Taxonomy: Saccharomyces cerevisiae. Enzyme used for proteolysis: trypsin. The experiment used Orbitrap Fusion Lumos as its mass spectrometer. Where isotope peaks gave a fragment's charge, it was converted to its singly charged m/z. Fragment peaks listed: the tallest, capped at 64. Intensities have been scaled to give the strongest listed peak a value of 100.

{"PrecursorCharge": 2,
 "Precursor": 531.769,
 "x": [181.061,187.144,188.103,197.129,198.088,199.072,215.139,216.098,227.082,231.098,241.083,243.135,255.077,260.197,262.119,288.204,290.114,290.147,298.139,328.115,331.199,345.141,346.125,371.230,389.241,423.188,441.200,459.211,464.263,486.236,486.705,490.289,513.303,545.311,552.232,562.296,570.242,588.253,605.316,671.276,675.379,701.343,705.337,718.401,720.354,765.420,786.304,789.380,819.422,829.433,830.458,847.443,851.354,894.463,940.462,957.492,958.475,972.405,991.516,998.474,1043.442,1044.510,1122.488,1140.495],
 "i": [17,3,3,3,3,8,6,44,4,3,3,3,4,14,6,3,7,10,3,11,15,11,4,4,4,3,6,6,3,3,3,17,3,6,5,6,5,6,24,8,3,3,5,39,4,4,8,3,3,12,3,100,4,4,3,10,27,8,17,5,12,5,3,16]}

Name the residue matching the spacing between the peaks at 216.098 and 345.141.
Between the peaks lies a gap of 129.043, matching glutamate (E), for which the residue mass is 129.043.

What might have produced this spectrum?
SQELDTELK, very strong

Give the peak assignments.
847.44 [y7], 216.10 [b2], 718.40 [y6], 958.48 [y8-NH3], 605.32 [y5], 490.29 [y4], 260.20 [y2], 829.43 [y7-H2O], 345.14 [b3], 328.12 [b3-NH3], 957.49 [y8-H2O], 199.07 [b2-NH3], 215.14 [int EL-CO], 441.20 [b4-NH3], 459.21 [int ELDT], 346.13 [int DTE], 389.24 [y3], 371.23 [y3-H2O], 198.09 [b2-H2O], 231.10 [int TE], 188.10 [a2], 243.14 [int EL]

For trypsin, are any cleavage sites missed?
None.

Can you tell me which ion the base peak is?
m/z 847.443 is assigned as y7, that is, the last 7 residues (ELDTELK), charge 1+.

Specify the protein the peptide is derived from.
Deadenylation-dependent mRNA-decapping factor PAT1 (PAT1, P25644), residues 755 to 763.

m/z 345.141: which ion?
Peak at m/z 345.141, assigned b3: the first 3 residues (SQE), charge 1+.